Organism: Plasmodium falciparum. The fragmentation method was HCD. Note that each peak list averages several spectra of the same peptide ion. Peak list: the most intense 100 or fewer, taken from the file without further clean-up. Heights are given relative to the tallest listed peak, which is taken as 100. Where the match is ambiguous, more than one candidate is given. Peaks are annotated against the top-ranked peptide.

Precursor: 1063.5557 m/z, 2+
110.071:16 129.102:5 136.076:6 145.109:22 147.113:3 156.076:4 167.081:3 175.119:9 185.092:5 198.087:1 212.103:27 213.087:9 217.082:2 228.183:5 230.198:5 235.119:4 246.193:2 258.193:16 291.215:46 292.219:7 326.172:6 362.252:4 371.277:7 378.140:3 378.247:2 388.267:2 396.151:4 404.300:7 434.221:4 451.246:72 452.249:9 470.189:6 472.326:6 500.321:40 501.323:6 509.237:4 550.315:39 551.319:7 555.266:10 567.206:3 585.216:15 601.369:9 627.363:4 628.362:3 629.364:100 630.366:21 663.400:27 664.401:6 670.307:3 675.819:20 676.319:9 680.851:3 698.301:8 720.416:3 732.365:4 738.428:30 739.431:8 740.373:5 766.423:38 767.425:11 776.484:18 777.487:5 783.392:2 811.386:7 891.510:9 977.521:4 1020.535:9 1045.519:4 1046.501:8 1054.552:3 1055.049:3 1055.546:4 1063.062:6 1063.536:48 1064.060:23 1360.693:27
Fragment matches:
y1 291.22
y2 451.25
y3 550.32
y4 663.40
y5 776.48
y6 891.51
y10 1360.69
y10++ 680.85
b1 258.19
b2 371.28
b3 500.32
b4 629.36
b5 766.42
b7 977.52
b10++ 675.82
b11++ 732.37
y2-NH3 434.22
y11-H2O++ 740.37
a1 230.20
a3 472.33
a4 601.37
a5 738.43
prec-H2O++ 1054.55
int. PN 212.10
int. HP 235.12
int. EEH-H2O 378.14
int. EEH 396.15
int. PNEE 470.19
int. LEEH 509.24
int. PNEED 585.22
int. PNEEDI 698.30
immonium H 110.07
tag ion 145.11
y1 13C 292.22
y2 13C 452.25
b3 13C 501.32
y3 13C 551.32
b4 13C 630.37
y4 13C 664.40
b10++ 13C 676.32
a5 13C 739.43
b5 13C 767.43
y5 13C 777.49
prec-H2O++ 13C 1055.05
prec-H2O++ 13C2 1055.55
Leading candidate: [+144.1021]-LLEEHPNEEDILVC[+57.0215]K[+144.1021] 99%
PTMs: an iTRAQ 4-plex tag on the N-terminus, carbamidomethylation on C14 and an iTRAQ 4-plex tag on K15
Elemental formula: C87[13C]6H152N22[15N]2O30S
Theoretical neutral mass: 2125.0969 Da
Share of listed intensity explained: 78%
Bond coverage: 12 of 14